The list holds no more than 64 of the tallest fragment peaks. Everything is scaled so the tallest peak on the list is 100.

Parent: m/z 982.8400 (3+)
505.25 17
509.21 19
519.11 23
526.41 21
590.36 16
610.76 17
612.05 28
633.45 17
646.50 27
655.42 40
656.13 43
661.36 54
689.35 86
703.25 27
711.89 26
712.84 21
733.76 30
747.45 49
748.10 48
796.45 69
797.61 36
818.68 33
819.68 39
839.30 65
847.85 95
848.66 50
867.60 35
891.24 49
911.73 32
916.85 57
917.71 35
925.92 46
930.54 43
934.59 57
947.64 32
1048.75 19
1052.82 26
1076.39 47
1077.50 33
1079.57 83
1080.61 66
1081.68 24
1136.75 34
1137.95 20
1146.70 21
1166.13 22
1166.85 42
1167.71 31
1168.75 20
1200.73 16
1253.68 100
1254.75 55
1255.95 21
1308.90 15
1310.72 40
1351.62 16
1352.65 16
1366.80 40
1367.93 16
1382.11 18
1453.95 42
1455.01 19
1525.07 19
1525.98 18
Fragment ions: 796.45: y7, 911.73: y8, 1079.57: y10, 1166.85: y11, 1253.68: y12, 1366.80: y13, 1453.95: y14, 1525.07: y15, 819.68: y16 2+, 633.45: b6, 1052.82: b10, 612.05: b12 2+, 655.42: b13 2+, 747.45: b15 2+, 847.85: b17 2+, 891.24: b18 2+, 1076.39: b22 2+, 1351.62: b27 2+, 703.25: b14-H2O 2+, 934.59: b19 2+ or b28 3+, 797.61: y7 isotope, 1080.61: y10 isotope, 1167.71: y11 isotope, 1254.75: y12 isotope, 1367.93: y13 isotope, 1455.01: y14 isotope, 1525.98: y15 isotope
Call: KPPRPGAPGH[Carbamidomethyl]LGSLASLSSPADSYNEGVK
Match confidence: very weak
Alternative assignments: [Carbamidomethyl]-KPPRPGAPGHLGSLASLSSPADSYNEGVK (very weak); K[Carbamidomethyl]PPRPGAPGHLGSLASLSSPADSYNEGVK (very weak)

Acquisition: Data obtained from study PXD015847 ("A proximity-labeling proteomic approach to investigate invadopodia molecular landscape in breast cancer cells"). The analysed material came from Homo sapiens. Experimental condition: strain: MDA-MB-231; material: cells; extract: avidin pulldown of biotinylated proteins. Peptides were generated by digestion with trypsin. Spectrometer: LTQ Orbitrap Velos. Expect fragment mass errors of up to 0.5 m/z.